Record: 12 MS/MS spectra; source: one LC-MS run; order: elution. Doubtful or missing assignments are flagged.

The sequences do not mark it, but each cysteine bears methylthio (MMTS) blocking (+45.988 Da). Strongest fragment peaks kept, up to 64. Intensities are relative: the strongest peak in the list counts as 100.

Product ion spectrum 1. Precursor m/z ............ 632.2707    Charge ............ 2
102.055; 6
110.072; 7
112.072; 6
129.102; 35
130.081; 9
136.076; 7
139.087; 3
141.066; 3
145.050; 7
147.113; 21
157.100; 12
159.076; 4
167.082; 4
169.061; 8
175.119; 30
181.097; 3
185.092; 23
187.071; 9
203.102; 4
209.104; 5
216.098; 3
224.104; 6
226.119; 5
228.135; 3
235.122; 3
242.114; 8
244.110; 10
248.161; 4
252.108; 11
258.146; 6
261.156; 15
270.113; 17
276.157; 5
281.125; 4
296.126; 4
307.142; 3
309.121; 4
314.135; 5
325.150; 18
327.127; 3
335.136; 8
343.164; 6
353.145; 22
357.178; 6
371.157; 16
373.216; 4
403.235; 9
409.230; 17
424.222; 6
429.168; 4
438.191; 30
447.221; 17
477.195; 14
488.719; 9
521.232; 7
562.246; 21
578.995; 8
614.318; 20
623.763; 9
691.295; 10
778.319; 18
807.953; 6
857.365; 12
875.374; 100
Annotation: no assignments
Best candidate: none found

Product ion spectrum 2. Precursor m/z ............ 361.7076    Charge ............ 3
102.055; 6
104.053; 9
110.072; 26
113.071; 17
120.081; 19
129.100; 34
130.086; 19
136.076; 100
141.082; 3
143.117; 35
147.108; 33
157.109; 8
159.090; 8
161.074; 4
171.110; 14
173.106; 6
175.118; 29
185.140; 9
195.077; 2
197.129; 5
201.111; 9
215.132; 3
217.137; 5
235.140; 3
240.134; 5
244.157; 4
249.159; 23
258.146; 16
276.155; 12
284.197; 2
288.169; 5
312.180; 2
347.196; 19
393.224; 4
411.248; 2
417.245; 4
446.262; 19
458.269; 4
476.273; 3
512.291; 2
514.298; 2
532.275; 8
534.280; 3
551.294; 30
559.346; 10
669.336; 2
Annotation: no assignments
Best candidate: none found

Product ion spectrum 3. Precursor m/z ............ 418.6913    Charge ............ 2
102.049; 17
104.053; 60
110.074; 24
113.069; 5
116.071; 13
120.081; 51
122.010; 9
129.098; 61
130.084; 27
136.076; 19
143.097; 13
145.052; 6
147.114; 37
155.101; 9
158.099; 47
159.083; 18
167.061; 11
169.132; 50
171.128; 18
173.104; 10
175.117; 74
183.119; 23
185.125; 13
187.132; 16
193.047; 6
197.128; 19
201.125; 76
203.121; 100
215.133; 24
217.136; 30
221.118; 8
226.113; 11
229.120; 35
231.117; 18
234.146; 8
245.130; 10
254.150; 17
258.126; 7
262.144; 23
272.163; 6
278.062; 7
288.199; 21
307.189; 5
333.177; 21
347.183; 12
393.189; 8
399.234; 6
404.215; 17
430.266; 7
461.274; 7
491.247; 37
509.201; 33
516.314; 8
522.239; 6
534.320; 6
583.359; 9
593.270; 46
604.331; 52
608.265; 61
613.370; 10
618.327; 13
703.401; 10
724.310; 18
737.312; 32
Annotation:
ion	m/z
y1 +R	175.12
y4 +CQG	509.20
y5 +V	608.27
y6 +E	737.31
b2 +VE	229.12
a2	201.13
Best candidate: VEVCQGR
Probability: 45%

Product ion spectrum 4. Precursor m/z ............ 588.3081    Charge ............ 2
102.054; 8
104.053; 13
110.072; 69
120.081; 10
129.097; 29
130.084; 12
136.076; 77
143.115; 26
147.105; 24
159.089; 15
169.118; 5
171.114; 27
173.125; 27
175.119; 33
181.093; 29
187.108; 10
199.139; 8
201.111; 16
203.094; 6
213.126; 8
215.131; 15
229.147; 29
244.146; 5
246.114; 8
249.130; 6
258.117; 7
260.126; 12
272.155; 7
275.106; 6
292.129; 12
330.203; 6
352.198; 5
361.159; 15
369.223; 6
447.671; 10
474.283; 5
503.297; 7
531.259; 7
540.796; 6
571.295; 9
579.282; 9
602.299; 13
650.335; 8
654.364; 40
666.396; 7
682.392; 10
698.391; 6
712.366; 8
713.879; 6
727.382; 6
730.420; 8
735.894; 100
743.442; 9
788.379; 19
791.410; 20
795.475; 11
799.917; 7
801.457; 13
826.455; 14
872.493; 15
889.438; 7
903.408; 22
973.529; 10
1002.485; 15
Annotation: no assignments
Best candidate: not identified

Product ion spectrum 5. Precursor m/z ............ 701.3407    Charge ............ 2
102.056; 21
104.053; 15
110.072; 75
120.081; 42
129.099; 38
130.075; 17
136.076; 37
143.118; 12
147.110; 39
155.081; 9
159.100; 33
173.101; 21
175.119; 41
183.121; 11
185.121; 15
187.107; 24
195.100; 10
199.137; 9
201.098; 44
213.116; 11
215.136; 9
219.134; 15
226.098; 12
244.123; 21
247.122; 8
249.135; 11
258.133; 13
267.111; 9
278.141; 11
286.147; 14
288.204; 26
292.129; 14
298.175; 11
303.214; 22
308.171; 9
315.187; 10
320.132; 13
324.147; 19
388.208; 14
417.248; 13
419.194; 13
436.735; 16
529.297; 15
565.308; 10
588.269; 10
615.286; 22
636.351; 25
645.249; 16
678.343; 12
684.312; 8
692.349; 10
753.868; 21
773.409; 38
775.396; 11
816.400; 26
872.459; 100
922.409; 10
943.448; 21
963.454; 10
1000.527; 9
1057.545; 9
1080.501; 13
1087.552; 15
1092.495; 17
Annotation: no assignments
Best candidate: not identified

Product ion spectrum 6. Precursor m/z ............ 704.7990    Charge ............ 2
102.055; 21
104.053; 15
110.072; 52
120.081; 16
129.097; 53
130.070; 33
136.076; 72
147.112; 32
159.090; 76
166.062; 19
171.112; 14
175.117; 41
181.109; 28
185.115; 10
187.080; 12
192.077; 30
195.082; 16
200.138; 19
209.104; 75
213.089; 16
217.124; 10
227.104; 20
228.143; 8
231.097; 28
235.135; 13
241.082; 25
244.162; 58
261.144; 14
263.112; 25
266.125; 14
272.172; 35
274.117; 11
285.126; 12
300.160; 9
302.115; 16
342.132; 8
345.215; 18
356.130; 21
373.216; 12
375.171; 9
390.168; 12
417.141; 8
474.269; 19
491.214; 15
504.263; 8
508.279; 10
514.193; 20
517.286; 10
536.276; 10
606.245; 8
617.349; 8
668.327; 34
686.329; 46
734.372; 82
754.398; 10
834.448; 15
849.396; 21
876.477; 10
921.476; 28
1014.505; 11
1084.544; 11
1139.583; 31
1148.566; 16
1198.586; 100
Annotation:
ion	m/z
y1 +K	147.11
y2 +P	244.16
y3 +T	345.22
y4 +Y	508.28
y6 +PE	734.37
y7 +D	849.40
b2-H2O	241.08
a1	102.06
a2	231.10
int(DPE)	342.13
int(PEY)	390.17
int(DWD)	417.14
int(PEYT)	491.21
int(DWDP)	514.19
imm Y	136.08
imm W	159.09
Best candidate: EEDWDPEYTPK
Probability: 90%
Formula: C63H85N13O24; Matched intensity: 32%; Cleavages seen: 6 of 10; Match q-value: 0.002

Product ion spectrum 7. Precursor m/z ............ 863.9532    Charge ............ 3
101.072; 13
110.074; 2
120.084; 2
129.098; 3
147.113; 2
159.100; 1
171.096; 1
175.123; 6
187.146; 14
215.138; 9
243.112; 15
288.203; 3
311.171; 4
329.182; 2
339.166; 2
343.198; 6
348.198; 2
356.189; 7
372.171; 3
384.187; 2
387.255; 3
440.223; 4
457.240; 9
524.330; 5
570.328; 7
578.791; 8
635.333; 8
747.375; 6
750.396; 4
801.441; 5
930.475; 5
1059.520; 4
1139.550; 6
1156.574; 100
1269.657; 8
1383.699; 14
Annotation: no assignments
Best candidate: unassigned

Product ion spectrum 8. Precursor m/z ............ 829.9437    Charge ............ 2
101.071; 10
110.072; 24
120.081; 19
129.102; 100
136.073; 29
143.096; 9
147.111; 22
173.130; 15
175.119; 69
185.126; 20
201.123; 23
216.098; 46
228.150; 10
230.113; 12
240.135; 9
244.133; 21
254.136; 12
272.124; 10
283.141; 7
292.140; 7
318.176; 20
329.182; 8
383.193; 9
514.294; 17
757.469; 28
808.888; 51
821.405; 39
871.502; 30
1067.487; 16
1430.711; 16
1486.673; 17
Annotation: no assignments
Best candidate: no confident match

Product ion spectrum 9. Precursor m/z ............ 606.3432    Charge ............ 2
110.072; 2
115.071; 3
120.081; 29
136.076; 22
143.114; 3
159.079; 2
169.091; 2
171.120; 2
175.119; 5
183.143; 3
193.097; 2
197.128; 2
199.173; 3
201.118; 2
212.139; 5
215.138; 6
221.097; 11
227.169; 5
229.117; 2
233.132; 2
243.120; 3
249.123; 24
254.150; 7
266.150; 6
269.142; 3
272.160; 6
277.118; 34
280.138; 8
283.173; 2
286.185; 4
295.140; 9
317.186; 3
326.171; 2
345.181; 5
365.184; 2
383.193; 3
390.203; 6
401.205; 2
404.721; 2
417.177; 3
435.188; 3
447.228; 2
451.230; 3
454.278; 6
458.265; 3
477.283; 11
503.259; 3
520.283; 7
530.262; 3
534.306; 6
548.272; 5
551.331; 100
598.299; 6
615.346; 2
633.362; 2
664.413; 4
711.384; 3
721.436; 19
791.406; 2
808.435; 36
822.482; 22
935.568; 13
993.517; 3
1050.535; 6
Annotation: no assignments
Best candidate: no confident match

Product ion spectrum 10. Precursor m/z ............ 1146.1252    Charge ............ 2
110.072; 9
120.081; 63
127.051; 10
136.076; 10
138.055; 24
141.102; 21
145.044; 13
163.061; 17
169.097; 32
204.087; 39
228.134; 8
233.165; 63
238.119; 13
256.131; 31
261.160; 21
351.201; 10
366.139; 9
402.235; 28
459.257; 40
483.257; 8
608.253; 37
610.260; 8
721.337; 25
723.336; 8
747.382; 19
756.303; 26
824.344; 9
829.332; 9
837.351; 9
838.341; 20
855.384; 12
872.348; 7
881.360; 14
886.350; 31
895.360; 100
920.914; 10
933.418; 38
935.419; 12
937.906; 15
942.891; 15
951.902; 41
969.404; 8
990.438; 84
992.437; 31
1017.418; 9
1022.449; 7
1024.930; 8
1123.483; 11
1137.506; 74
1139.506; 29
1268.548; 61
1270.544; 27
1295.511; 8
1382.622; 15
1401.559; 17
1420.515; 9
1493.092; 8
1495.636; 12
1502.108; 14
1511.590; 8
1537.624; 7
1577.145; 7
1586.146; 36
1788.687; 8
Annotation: no assignments
Best candidate: unassigned

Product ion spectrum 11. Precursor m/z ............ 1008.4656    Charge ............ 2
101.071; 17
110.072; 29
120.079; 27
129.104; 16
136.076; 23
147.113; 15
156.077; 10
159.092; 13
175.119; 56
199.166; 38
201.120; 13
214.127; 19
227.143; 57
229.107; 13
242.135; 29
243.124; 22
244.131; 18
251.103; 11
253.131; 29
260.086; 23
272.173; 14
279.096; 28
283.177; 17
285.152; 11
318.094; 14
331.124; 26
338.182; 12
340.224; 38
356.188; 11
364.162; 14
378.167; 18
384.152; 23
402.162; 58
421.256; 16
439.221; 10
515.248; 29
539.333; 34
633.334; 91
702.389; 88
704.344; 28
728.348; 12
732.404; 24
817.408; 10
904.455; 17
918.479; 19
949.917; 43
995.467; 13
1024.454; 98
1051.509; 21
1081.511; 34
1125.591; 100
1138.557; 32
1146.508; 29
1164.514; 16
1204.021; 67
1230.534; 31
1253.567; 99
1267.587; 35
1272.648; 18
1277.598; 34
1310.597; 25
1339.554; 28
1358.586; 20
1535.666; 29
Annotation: no assignments
Best candidate: none found

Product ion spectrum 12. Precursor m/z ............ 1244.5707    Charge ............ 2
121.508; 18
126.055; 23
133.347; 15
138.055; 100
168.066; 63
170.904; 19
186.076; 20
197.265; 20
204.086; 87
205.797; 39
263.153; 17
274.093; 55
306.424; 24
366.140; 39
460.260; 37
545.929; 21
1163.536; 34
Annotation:
ion	m/z
y4	460.26
Best candidate: DYVVTFPSREECQSQGRNAQK
Probability: 45%

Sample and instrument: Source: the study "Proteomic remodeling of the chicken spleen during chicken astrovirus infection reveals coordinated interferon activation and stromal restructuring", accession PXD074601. Species of origin: Gallus gallus. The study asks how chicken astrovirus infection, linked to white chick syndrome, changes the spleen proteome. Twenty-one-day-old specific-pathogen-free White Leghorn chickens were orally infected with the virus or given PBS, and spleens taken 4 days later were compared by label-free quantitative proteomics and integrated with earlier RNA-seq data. Conditions of this sample: strain: specific-pathogen-free White Leghorn; material: spleen; time: 4 days post-infection. Digested with trypsin. Instrument = Q Exactive.